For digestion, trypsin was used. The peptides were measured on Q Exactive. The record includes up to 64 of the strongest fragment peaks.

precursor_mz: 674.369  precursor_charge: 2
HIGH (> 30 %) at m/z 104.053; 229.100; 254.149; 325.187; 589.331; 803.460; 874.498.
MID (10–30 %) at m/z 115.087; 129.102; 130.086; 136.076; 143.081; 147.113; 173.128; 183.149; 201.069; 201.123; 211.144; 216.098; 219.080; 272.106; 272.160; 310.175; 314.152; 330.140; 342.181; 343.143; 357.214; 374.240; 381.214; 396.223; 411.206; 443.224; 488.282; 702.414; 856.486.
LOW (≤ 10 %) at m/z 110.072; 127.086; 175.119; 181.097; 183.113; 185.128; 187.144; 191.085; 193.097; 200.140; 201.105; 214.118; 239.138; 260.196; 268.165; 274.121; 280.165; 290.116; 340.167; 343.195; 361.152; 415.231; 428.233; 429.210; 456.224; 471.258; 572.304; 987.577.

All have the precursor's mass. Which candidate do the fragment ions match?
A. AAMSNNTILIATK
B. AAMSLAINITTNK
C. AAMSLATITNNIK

The answer is C. Totals of matched b and y ions: 5 for A, 7 for B and 12 for C.

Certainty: almost certain, 99%
Interpreted peaks: {"y(1)": 147.11, "y(2)": 260.20, "y(3)": 374.24, "y(4)": 488.28, "y(5)": 589.33, "y(6)": 702.41, "y(7)": 803.46, "y(8)": 874.50, "y(9)": 987.58, "b(2)": 143.08, "b(3)": 274.12, "b(4)": 361.15, "y(1)-H2O": 129.10, "y(1)-NH3": 130.09, "y(3)-NH3": 357.21, "y(4)-NH3": 471.26, "y(5)-NH3": 572.30, "y(6)-NH3²⁺": 343.20, "y(8)-H2O": 856.49, "b(4)-H2O": 343.14, "b(5)-H2O": 456.22, "a(2)": 115.09, "internal-SL-CO": 173.13, "internal-SL-H2O": 183.11, "internal-LA": 185.13, "internal-MS-CO": 191.09, "internal-MS-H2O": 201.07, "internal-SL": 201.12, "internal-TN": 216.10, "internal-MS": 219.08, "internal-SLA-H2O": 254.15, "internal-AMS-H2O": 272.11, "internal-SLA": 272.16, "internal-AMS": 290.12, "internal-TNN": 330.14, "internal-ITNN": 443.22, "immonium M": 104.05}